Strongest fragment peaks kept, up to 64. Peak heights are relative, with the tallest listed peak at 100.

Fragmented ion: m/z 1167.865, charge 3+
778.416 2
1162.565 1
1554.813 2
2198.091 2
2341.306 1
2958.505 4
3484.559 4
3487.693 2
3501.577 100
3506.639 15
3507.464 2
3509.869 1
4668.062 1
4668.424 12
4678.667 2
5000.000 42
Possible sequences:
* GVDFDDEYAEYGNNGTAQPNDSSFVHLVTALR	low
Precursor neutral mass: 3500.573 Da
Annotation:
778.416 2 y14 2+
1162.565 1 unassigned
1554.813 2 unassigned
2198.091 2 y21
2341.306 1 unassigned
2958.505 4 unassigned
3484.559 4 unassigned
3487.693 2 unassigned
3501.577 100 prec
3506.639 15 unassigned
3507.464 2 unassigned
3509.869 1 unassigned
4668.062 1 unassigned
4668.424 12 unassigned
4678.667 2 unassigned
5000.000 42 unassigned

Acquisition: The peptides come from proteins digested with trypsin. The measurements used timsTOF Pro as the mass spectrometer and CID for fragmentation.